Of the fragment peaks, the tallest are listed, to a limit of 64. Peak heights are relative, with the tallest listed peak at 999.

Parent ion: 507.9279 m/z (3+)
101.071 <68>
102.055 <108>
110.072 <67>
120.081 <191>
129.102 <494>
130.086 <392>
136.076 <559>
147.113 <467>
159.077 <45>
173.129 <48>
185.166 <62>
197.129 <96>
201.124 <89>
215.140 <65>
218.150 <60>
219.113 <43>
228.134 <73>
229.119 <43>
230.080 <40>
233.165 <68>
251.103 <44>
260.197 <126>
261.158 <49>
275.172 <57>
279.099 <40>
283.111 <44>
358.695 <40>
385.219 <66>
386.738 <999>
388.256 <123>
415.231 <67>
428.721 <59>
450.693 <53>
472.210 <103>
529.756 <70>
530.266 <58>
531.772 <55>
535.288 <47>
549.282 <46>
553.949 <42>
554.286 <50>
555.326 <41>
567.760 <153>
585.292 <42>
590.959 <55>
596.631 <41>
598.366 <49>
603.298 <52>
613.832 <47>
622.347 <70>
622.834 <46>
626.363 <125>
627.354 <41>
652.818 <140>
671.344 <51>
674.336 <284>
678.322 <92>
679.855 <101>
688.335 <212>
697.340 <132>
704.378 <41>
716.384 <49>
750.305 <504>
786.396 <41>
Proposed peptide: YDAERDLRDIGAK, probability 0.99
Theoretical neutral mass: 1520.7583 Da
Error: +2.3 ppm
Share of listed intensity explained: 63%
Bonds covered: 7 of 12
Protein match: Protein strawberry notch homolog 1 (SBNO1, A3KN83)
Protein's organism: Homo sapiens
Neutral mass: 1520.762 Da
Residues whose order the peaks leave open: A3-D6, L7-D9
Assignments:
101.071 <68> = ?
102.055 <108> = imm. E
110.072 <67> = ?
120.081 <191> = ?
129.102 <494> = y1-H2O
130.086 <392> = y1-NH3
136.076 <559> = imm. Y
147.113 <467> = y1
159.077 <45> = ?
173.129 <48> = ?
185.166 <62> = ?
197.129 <96> = ?
201.124 <89> = y2-NH3
215.140 <65> = ?
218.150 <60> = y2
219.113 <43> = ?
228.134 <73> = ?
229.119 <43> = DL internal
230.080 <40> = ?
233.165 <68> = ?
251.103 <44> = a2
260.197 <126> = ?
261.158 <49> = ?
275.172 <57> = y3
279.099 <40> = b2
283.111 <44> = ?
358.695 <40> = ?
385.219 <66> = RDL internal
386.738 <999> = y7++
388.256 <123> = y4
415.231 <67> = y11+++
428.721 <59> = ?
450.693 <53> = ?
472.210 <103> = ?
529.756 <70> = ?
530.266 <58> = ?
531.772 <55> = ?
535.288 <47> = ?
549.282 <46> = ?
553.949 <42> = ?
554.286 <50> = ?
555.326 <41> = ?
567.760 <153> = b9++
585.292 <42> = ?
590.959 <55> = ?
596.631 <41> = ?
598.366 <49> = ?
603.298 <52> = ?
613.832 <47> = y11-NH3++
622.347 <70> = y11++
622.834 <46> = ?
626.363 <125> = ?
627.354 <41> = ?
652.818 <140> = b11++
671.344 <51> = y12-NH3++
674.336 <284> = ?
678.322 <92> = ?
679.855 <101> = y12++
688.335 <212> = b12++
697.340 <132> = ?
704.378 <41> = ?
716.384 <49> = ?
750.305 <504> = b6
786.396 <41> = ?

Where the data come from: Taxon: Homo sapiens. Recorded for this sample: material: colorectal tissue, microdissected cells (FFPE); clinical group: adenoma. Enzyme used for proteolysis: trypsin. For these spectra the fragmentation method was HCD.